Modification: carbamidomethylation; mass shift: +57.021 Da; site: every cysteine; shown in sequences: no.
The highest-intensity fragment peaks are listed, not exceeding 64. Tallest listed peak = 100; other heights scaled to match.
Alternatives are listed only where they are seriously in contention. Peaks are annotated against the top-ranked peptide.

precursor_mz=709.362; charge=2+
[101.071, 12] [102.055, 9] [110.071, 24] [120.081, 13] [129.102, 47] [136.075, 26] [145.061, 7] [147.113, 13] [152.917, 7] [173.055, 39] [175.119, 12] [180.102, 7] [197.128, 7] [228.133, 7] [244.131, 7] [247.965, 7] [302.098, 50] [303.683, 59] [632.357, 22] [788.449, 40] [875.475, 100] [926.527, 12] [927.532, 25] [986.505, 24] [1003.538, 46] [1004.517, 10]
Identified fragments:
y1 +R: 175.119
y5: 632.357
y7 +GV: 788.449
y8 +S: 875.475
y9 +Q: 1003.538
b2 +GD: 173.055
b3 +E: 302.098
y9-NH3: 986.505
a2: 145.061
int(SGV): 244.131
Q immonium: 101.071
E immonium: 102.055
Candidates: {"GDELQSGVNMLVR": 0.99}
Formula: C58H100N18O21S
Calculated mass: 1416.7031 Da
Bond coverage: 7 of 12
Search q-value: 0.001
From protein: DNA-directed RNA polymerase subunit beta (rpoB, Q8DS46)
Position in protein: 894-906
Precursor neutral mass: 1416.709 Da
Specificity: one end was not made by the enzyme
Residues whose order the peaks leave open: G1-D2, G7-V8, N9-V12

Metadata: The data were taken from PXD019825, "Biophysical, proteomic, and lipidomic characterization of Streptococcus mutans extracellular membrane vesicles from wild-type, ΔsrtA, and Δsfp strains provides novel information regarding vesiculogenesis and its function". The sample was prepared from Streptococcus mutans serotype C. The sample: material: cytoplasmic membrane; medium: Terleckyj defined medium; genotype: wild type. Proteins were digested with trypsin. Mass spectrometer used: Q Exactive HF.